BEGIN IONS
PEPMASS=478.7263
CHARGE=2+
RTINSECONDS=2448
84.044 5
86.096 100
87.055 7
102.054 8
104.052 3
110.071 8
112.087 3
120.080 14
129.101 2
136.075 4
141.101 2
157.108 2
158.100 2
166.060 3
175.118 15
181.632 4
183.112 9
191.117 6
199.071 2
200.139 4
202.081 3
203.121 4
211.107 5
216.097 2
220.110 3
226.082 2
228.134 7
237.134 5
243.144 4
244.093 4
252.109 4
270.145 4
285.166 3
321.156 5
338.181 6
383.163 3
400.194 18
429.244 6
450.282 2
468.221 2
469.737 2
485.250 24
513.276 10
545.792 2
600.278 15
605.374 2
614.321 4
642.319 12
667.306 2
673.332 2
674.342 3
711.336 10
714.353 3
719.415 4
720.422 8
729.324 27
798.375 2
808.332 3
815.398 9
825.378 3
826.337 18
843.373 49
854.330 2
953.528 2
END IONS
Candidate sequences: {"INEDFYR": 0.99}
Modified residues: none; Error: -2.0 ppm; Cleavages seen: 5 of 6; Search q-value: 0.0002; Measured neutral mass: 955.438 Da; Order not fixed by the main ion series: I1-N2
Annotation: L/I immonium = 86.096 | y5 = 729.324 | y3 = 485.250 | y6-17 = 826.337 | y4 = 600.278 | y1 = 175.118 | F immonium = 120.080 | E immonium = 102.054 | b2 = 228.134 | N immonium = 87.055 | y2 = 338.181 | y2-17 = 321.156 | b2-17 = 211.107 | E-18 immonium = 84.044 | a2 = 200.139 | int NE = 244.093 | Y immonium = 136.075 | R-17 immonium = 112.087 | int NE-18 = 226.082 | y3-17 = 468.221 | y1-18 = 157.108 | int NE-28 = 216.097

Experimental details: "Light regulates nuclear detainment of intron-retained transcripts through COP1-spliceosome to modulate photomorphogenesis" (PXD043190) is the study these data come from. The sample was sourced from Arabidopsis thaliana. enzyme=trypsin. For these measurements the instrument was Orbitrap Fusion and fragmentation was done by HCD.